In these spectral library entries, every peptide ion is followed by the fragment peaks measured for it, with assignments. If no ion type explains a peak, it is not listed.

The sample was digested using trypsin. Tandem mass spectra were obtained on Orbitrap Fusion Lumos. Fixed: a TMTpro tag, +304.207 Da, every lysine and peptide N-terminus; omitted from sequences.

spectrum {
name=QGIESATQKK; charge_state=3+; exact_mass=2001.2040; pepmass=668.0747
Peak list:
305.214;59 cleaved tag
405.277;24 a1
433.272;100 b1
442.315;16 y2++
451.319;84 y1
490.295;52 b2
506.342;22 y3++
556.867;32 y4++
575.383;31 a3
592.388;17 y5++
603.378;57 b3
635.903;45 y6++
662.070;35 p-H2O+++
700.425;34 y7++
704.425;13 a4
732.420;71 b4
776.453;55 b9++
785.474;90 y9++
819.453;29 b5
883.626;29 y2
890.489;31 b6
1112.732;24 y4
1119.598;28 b8
1183.774;18 y5
1270.792;25 y6
1399.838;31 y7
1569.942;15 y9
}
Estimated confidence: confident